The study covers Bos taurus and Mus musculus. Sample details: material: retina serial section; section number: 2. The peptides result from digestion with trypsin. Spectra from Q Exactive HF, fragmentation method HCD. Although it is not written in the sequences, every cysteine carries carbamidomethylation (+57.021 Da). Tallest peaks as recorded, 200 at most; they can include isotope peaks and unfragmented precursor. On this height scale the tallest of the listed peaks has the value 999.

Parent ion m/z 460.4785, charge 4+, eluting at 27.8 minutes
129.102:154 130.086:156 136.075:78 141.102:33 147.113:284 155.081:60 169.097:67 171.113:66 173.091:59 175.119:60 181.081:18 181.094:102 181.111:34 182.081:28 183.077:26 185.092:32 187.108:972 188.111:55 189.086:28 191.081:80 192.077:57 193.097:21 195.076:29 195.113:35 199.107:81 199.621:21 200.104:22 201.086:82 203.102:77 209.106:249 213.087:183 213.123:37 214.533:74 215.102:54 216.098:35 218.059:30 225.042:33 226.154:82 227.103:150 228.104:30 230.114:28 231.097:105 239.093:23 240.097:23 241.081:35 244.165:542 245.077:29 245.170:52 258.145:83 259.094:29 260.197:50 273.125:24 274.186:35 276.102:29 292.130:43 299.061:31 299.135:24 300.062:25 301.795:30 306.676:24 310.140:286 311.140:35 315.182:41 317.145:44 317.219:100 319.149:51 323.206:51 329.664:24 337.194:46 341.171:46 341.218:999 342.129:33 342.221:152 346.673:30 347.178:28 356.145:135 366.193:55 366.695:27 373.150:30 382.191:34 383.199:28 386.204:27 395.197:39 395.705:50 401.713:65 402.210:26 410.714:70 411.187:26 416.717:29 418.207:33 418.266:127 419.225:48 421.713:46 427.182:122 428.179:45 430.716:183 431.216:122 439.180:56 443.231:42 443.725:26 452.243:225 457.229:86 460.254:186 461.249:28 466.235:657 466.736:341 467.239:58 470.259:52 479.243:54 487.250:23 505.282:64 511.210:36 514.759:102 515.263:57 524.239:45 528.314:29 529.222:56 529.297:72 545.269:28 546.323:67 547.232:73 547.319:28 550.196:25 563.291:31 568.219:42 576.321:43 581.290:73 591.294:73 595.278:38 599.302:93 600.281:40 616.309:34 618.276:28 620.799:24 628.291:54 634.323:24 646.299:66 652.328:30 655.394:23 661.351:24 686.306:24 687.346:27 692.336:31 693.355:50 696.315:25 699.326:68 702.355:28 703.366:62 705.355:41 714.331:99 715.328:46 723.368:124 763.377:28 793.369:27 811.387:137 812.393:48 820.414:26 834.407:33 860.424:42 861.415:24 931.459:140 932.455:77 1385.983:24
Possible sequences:
1) AHKPAPEEAPPDEEPPK (99%)
Theoretical neutral mass: 1837.8846 Da | Mass error: +0.1 ppm | Share of listed intensity explained: 58% | Backbone bonds with an ion: 13 of 16 | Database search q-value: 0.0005 | Protein match: Rod outer segment membrane protein 1 (Rom1, P32958) | Location: 329-345 | Neutral mass: 1837.885 Da | Order not shown by the fragments: A1-H2, P4-A5, P6-E7
Annotation: 341.218 -> y3, 466.235 -> b9++, 244.165 -> y2, 466.736 -> b9++ M+1, 310.140 -> internal-PPD, 147.113 -> y1, 209.106 -> b2, 452.243 -> y4-H2O, 430.716 -> b8++, 213.087 -> internal-PD, 130.086 -> y1-NH3, 129.102 -> y1-H2O, 342.221 -> y3 M+1, 227.103 -> internal-PE, 931.459 -> b9, 811.387 -> y7, 356.145 -> internal-PEE, 431.216 -> b8++ M+1, 427.182 -> internal-APEE, 231.097 -> internal-EE-CO, 514.759 -> b10++, 714.331 -> y6, 599.302 -> y5, 457.229 -> b9-H2O++, 201.086 -> internal-EA, 226.154 -> y2-H2O, 199.107 -> internal-PE-CO, 932.455 -> b9 M+1, 581.290 -> y5-H2O, 169.097 -> internal-PA, 171.113 -> y3++, 505.282 -> b5, 173.091 -> internal-EA-CO, 467.239 -> b9++ M+2, 515.263 -> b10++ M+1, 439.180 -> internal-PPDE, 366.193 -> b7++, 470.259 -> y4, 245.170 -> y2 M+1, 323.206 -> y3-H2O, 812.393 -> y7 M+1, 421.713 -> b8-H2O++, 337.194 -> b3, 860.424 -> b8, 241.081 -> internal-EE-H2O, 195.113 -> internal-PP, 311.140 -> internal-PPD M+1, 181.111 -> a2, 342.129 -> internal-PDE, 141.102 -> internal-PA-CO, 185.092 -> internal-PD-CO, 563.291 -> b11++, 228.104 -> internal-PE M+1, 259.094 -> internal-EE, 245.077 -> internal-DE, 366.695 -> b7++ M+1, 793.369 -> y7-H2O, 183.077 -> internal-EA-H2O, 696.315 -> y6-H2O, 620.799 -> b12++